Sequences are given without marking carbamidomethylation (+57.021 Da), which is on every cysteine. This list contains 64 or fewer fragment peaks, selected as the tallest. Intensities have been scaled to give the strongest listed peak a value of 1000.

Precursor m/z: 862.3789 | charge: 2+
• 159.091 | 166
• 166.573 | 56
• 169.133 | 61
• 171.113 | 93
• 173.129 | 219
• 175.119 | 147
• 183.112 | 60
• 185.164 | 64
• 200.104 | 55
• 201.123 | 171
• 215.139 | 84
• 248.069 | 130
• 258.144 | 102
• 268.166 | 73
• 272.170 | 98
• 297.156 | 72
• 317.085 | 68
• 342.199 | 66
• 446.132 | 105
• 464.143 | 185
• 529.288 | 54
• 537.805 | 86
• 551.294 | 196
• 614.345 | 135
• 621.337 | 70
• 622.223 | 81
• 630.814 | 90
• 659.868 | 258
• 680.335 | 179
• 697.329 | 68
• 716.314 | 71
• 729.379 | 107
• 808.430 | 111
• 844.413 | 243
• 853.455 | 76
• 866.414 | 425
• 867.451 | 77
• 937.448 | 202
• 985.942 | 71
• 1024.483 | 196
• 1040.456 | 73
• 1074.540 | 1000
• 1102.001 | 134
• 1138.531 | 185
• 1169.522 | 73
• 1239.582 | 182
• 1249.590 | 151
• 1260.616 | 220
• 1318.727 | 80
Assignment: CSSEWPTFDVGWPR
Assignment confidence: 99%
Mods: only the fixed ones; Formula: C78H106N20O23S; Calculated monoisotopic mass: 1722.7460 Da; Mass error: -1.6 ppm; Explained intensity: 34%; Cleavages seen: 7 of 13; Neutral mass: 1722.743 Da; Termini: one end was not made by the enzyme; Order taken from the database: C1-S2, S3-E4, P6-F8, V10-W12
Explained peaks: {"imm(W)": 159.091, "y1": 175.119, "b2": 248.069, "y2": 272.170, "b4-H2O": 446.132, "b4": 464.143, "y5": 614.345, "y10 2+": 630.814, "y6": 729.379, "y9": 1074.540, "y10": 1260.616}

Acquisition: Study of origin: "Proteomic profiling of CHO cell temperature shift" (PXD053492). Source species: Cricetulus griseus. Experimental condition: strain: CHO-K1 (monoclonal antibody producing); material: cells; medium: SFM-II; treatment: 37 °C (no shift). For digestion, trypsin was used. These are HCD spectra acquired on Orbitrap Eclipse.